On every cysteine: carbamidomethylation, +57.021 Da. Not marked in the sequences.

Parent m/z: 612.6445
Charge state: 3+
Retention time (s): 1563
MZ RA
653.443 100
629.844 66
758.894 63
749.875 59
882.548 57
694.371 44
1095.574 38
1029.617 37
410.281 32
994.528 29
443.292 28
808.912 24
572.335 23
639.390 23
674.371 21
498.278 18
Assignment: YGVEEN[Deamidated]NFGTAPLKAPK (prob. 85%); YGVEENN[Deamidated]FGTAPLKAPK (prob. 15%)
Formula: C83H126N20O27
Calculated mass: 1834.9101 Da
Precursor error: +0.8 ppm
Observed mass: 1834.912 Da
Peak assignments (best match):
m/z 410.281: int. APLK
m/z 572.335: y11 2+
m/z 629.844: y12 2+
m/z 653.443: y6
m/z 694.371: y13 2+
m/z 758.894: y14 2+
m/z 882.548: y9
m/z 1029.617: y10

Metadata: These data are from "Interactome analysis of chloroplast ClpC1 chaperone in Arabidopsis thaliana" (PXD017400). Taxonomy: Arabidopsis thaliana. Enzyme used for proteolysis: trypsin. The experiment used Q Exactive as its mass spectrometer.